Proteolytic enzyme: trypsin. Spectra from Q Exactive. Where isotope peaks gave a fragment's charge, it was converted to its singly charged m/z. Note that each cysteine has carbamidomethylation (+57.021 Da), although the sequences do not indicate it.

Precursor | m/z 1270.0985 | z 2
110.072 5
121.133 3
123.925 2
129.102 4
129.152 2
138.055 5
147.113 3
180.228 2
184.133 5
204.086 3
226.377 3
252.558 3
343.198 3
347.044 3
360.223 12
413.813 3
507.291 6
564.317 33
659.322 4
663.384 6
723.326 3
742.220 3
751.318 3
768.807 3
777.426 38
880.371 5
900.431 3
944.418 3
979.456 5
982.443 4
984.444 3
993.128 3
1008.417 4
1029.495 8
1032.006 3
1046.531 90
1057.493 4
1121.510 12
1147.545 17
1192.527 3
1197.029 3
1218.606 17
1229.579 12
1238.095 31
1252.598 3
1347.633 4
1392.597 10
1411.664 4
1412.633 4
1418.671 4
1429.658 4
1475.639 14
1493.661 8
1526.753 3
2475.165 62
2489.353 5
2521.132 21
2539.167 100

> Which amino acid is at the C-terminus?
K (lysine).

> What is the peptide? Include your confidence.
SIEM[+15.9949]HHEQLAEATPGDNVGFNVK
Probability: 0.99

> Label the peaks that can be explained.
| m/z | ion |
|---|---|
| 110.072 | H immonium |
| 129.102 | y1-H2O |
| 147.113 | y1 |
| 343.198 | y3-NH3 |
| 360.223 | y3 |
| 507.291 | y4 |
| 564.317 | y5 |
| 663.384 | y6 |
| 723.326 | a6 |
| 751.318 | b6 |
| 777.426 | y7 |
| 880.371 | b7 |
| 944.418 | b8-CH4SO |
| 979.456 | b18-H2O++ |
| 1008.417 | b8 |
| 1029.495 | y10-NH3 |
| 1032.006 | y19++ |
| 1046.531 | y10 |
| 1121.510 | b9 |
| 1192.527 | b10 |
| 1197.029 | b22++ |
| 1218.606 | y12 |
| 1238.095 | precursor-CH4SO++ |
| 1347.633 | y13 |
| 1392.597 | b12 |
| 1418.671 | y14 |
| 1429.658 | b13-CH4SO |
| 1475.639 | b13-H2O |
| 1493.661 | b13 |
| 2539.167 | precursor |

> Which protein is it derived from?
Elongation factor 1-alpha 1 (TEF1, P86934), residues 279 to 301 (other genes whose proteins hold it: 1).

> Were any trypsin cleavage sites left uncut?
None were missed.

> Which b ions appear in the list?
b6, b7, b8, b9, b10, b12, b13 and b22.

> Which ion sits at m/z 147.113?
The signal at m/z 147.113 is annotated y1: the last residue (K), charge 1+.